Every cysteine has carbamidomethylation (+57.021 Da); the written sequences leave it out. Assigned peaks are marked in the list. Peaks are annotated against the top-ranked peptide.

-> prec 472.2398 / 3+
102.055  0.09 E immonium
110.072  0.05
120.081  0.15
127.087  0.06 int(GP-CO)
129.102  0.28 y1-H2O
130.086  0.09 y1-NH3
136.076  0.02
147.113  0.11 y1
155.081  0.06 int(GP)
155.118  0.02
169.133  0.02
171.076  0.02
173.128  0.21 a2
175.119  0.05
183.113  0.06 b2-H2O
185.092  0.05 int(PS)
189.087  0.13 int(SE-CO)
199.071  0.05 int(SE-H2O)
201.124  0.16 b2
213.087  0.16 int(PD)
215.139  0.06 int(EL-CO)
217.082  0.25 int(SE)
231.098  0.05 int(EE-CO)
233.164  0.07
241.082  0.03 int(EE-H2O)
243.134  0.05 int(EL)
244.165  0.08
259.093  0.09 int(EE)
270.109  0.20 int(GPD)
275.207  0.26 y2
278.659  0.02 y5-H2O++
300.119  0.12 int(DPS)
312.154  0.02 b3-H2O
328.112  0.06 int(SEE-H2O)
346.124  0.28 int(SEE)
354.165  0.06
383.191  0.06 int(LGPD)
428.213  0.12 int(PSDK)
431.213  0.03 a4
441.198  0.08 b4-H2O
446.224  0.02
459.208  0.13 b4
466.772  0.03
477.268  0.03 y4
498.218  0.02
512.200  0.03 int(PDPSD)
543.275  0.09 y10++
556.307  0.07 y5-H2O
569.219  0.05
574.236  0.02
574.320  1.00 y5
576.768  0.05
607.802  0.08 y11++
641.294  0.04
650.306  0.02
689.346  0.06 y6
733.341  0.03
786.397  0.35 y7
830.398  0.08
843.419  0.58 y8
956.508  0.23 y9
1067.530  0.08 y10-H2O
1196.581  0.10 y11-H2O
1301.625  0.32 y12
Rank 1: LSEELGPDPSDKK (99%)
PTMs: none; Calculated mass: 1413.6987 Da; Precursor error: -0.8 ppm; Bond coverage: 11 of 12; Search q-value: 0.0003; Protein: Citrate synthase (NEMVEDRAFT_v1g82156, A7RI62); Neutral mass: 1413.698 Da; Stretches of unproven order: S10-D11

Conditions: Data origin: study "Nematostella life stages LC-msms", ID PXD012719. Sample: Nematostella vectensis. Cleavage enzyme: trypsin. Instrument of acquisition: Q Exactive. Processing: isotope clusters collapsed and converted to charge 1; other peaks left as measured.